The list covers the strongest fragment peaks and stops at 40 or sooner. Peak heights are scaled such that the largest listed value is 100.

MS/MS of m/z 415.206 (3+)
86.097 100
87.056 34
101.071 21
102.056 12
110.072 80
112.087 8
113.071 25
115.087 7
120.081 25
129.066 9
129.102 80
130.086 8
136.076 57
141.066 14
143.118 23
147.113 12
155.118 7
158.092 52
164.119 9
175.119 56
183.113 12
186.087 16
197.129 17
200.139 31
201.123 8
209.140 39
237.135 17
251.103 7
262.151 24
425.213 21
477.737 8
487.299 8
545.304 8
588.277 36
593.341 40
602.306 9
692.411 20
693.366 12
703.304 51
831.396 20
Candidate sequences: {"(+57.02)-GANLKDYYSR": 0.70}
Precursor neutral mass: 1242.596 Da
Peak labels: 175.119 is y1; 262.151 is y2; 425.213 is y3; 588.277 is y4; 703.304 is y5; 831.396 is y6; 186.087 is b2; 87.056 is a1; 158.092 is a2; 251.103 is int(YS); 86.097 is imm(L/I); 112.087 is imm(R-NH3); 136.076 is imm(Y)

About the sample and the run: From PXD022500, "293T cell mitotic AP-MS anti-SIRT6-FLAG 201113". The sample was sourced from Homo sapiens. The study asks how SIRT6 and the anaphase-promoting complex (APC/C) regulate each other during mitosis. HEK293T cells stably expressing FLAG-tagged SIRT6 or an empty vector were arrested in mitosis with paclitaxel, and anti-FLAG immunoprecipitates were analysed by affinity purification mass spectrometry to find SIRT6 interaction partners. The sample: strain: HEK293T; material: cells; treatment: paclitaxel (mitotic arrest); time: mitosis; medium: DMEM with 10% fetal bovine serum; extract: anti-FLAG immunoprecipitation, in-gel digest. Proteins were digested with trypsin. Instrument: Q Exactive HF (fragmentation by HCD).